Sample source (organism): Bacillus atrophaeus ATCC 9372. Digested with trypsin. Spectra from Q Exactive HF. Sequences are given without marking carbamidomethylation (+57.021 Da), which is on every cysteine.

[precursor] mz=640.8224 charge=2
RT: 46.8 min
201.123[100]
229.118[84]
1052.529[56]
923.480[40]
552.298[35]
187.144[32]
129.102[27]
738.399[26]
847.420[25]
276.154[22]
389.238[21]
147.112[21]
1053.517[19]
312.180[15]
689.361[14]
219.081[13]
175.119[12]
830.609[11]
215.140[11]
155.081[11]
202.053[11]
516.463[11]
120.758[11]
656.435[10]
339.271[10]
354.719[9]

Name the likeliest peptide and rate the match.
VEEGQSVYIEK [99%]

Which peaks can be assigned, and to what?
147.112 (y1 +K); 276.154 (y2 +E); 389.238 (y3 +I); 552.298 (y4 +Y); 738.399 (y6 +SV); 923.480 (y8 +GQ); 1052.529 (y9 +E); 229.118 (b2 +VE); 129.102 (y1-H2O); 201.123 (a2)